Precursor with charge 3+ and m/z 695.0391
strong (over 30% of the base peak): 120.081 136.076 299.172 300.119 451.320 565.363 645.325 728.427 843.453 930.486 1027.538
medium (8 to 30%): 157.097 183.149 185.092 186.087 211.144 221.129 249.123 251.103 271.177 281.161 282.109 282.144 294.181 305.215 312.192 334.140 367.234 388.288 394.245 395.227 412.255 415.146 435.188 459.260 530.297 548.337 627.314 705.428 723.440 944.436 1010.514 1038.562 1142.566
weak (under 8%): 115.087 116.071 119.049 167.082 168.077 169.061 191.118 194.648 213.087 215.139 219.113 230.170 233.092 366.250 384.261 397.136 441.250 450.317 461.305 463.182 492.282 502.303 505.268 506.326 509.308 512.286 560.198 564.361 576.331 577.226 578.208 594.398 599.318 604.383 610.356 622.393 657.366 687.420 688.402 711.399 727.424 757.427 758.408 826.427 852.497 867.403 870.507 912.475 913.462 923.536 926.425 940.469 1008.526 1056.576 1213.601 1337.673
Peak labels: Imm-F 120.081, Imm-Y 136.076, internal PS-28 157.097, internal PS-18 167.082, b2-18 168.077, b2-17 169.061, internal LP-28 183.149, internal PS 185.092, b2 186.087, internal FA-28 191.118, internal LP 211.144, internal DP 213.087, internal LT 215.139, internal FA 219.113, internal TF-28 221.129, internal TF 249.123, a3 271.177, b3-18 281.161, internal DPS-18 282.109, b3-17 282.144, internal PLT-18 294.181, b3 299.172, internal DPS 300.119, cleaved tag 305.215, internal PLT 312.192, internal FAD 334.140, a4 384.261, b4-18 394.245, b4-17 395.227, b4 412.255, internal DPSD 415.146, internal TFAD 435.188, y1 451.320, internal PLTF 459.260, internal PSDY 463.182, b5-17 492.282, y6-18^2 505.268, b5 509.308, internal PLTFA 530.297, y2-17 548.337, y2 565.363, internal PSDYN 577.226, a6 594.398, b6-18 604.383, b6 622.393, internal PLTFAD 645.325, b7-18 705.428, y3-17 711.399, b7 723.440, y3 728.427, y4-17 826.427, y4 843.453, b8-18 852.497, b8 870.507, y5-18 912.475, y5-17 913.462, b9-18 923.536, y5 930.486, y6-17 1010.514, y6 1027.538, b10-18 1038.562, b10 1056.576, y7 1142.566, y8 1213.601, b13-18 1337.673
Assignment: QGLLPLTFADPSDYNK[TMTpro] 99%
Mods: a TMTpro tag on K16 | Formula: C89[13C]7H148N20[15N]2O29 | Calculated mass: 2082.0958 Da | Precursor error: -0.2 ppm | Intensity explained: 86% | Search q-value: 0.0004 | Organism: Rattus norvegicus | Measured neutral mass: 2082.095 Da | Residues whose order the peaks leave open: Q1-G2

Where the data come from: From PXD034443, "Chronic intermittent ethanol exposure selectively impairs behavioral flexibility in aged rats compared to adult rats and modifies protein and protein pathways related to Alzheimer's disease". Organism(s): Rattus norvegicus. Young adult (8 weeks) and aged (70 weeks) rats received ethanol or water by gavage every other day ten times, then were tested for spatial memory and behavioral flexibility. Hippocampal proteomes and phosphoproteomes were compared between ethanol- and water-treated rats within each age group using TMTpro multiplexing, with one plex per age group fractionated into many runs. The sample: material: hippocampus; time: young adult (8 weeks old at start); tmt mix: ethanol gavage and water gavage rats; fraction: 3. The proteins underwent trypsin digestion. Instrument: Q Exactive HF.